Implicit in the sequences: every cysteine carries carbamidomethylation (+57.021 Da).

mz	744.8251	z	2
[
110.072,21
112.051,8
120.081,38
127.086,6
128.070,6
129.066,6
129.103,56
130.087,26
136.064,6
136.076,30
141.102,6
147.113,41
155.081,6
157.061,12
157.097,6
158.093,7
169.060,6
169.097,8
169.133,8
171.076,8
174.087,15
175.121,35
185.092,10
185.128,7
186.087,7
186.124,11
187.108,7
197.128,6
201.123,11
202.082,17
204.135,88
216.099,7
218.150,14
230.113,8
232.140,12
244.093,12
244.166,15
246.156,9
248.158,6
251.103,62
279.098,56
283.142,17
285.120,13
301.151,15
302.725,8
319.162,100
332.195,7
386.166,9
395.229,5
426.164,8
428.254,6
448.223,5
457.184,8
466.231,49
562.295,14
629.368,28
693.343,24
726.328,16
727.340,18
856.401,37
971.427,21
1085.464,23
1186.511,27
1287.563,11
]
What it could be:
#1 NSTTNDYMNTTAR, confident
PTMs: none
Calculated monoisotopic mass: 1487.6311 Da
Matched intensity: 24%
Cleavages seen: 9 of 12
Protein match: Probable V-type proton ATPase subunit H 2 (vha-15, Q22494)
Residues: 178-190
Taxon: Caenorhabditis elegans
Neutral mass: 1487.636 Da
Annotation: 136.076 imm Y | 158.093 y1-NH3+ | 174.087 a2+ | 175.121 y1+ | 202.082 b2+ | 246.156 y2+ | 285.120 b3-H2O+ | 386.166 b4-H2O+ | 562.295 y5+ | 693.343 y6+ | 856.401 y7+ | 971.427 y8+ | 1085.464 y9+ | 1186.511 y10+ | 1287.563 y11+

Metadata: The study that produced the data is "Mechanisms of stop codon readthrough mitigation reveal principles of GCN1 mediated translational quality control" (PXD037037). Species listed for the study: Caenorhabditis elegans and Homo sapiens. Enzyme used for proteolysis: trypsin. Data were collected with HCD fragmentation on Q Exactive HF.